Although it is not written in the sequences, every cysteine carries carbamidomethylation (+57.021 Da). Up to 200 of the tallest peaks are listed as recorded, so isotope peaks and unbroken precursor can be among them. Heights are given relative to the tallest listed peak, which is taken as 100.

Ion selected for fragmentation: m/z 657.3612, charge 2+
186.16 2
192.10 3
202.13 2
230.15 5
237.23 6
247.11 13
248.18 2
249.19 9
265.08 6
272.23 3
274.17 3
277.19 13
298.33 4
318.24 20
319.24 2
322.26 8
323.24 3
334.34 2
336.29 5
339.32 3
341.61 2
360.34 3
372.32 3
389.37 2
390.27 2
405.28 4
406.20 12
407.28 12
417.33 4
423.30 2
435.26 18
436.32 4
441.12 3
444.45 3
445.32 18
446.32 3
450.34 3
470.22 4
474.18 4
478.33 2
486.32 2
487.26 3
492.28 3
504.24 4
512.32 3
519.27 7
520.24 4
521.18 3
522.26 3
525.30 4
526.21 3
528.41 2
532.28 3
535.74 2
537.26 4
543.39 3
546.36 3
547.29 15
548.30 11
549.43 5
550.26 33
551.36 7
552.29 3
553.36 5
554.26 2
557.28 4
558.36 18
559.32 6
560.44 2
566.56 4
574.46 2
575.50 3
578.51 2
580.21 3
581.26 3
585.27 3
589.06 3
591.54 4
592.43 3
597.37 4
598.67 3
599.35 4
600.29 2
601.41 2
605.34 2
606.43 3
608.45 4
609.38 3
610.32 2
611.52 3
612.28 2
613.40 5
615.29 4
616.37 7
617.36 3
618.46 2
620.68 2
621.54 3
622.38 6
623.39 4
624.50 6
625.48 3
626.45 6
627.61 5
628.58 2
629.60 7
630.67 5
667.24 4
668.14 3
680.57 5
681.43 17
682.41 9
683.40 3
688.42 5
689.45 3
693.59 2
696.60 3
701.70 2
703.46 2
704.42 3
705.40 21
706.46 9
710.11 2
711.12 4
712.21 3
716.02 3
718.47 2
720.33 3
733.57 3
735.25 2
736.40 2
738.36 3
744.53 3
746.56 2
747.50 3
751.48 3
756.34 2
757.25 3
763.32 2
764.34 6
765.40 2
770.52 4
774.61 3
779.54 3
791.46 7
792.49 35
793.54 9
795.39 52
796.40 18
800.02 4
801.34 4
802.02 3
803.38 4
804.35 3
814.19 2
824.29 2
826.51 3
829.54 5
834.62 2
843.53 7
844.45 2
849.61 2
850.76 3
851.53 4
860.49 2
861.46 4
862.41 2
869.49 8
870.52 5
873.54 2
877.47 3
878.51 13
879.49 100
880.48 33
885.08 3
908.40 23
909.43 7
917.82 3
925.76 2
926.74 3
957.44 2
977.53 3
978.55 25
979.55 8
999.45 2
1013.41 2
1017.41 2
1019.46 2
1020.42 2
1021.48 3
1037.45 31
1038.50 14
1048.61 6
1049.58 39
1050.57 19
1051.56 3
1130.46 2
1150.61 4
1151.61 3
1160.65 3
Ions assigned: 445.32 (y3); 558.36 (y4); 705.40 (y5); 792.49 (y6); 879.49 (y7); 978.55 (y8); 1049.58 (y9); 1150.61 (y10); 265.08 (b2); 435.26 (b4); 756.34 (b7); 869.49 (b8); 247.11 (b2-H2O); 318.24 (b3-H2O); 504.24 (b5-H2O); 738.36 (b7-H2O); 436.32 (b4 M+1); 446.32 (y3 M+1); 559.32 (y4 M+1); 706.46 (y5 M+1); 793.54 (y6 M+1); 870.52 (b8 M+1); 880.48 (y7 M+1); 979.55 (y8 M+1); 1050.57 (y9 M+1); 1151.61 (y10 M+1)
Rank 1: YTAVSSFIFLR(+10.01) 99%
Calculated mass: 1312.7055 Da
Precursor error: +1.8 ppm
Intensity explained: 35%
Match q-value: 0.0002
Protein match: Ras GTPase-activating protein 3 (RASA3, Q14644)
Location: 475-485
Protein's organism: Homo sapiens
Observed mass: 1312.708 Da
Residues the ladder does not order: F9-R11

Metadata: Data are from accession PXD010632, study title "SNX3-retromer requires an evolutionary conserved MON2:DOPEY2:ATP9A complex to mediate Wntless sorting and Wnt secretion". The sample comes from Homo sapiens. Sample conditions: strain: RPE-1; material: cell lysate; extract: GFP nanotrap immunoprecipitation; silac channels: GFP (light), GFP-SNX3 (medium), GFP-SNX12 (heavy). Enzyme: trypsin. Setup: LTQ Orbitrap Velos, CID. Expect fragment mass errors of up to 0.5 m/z.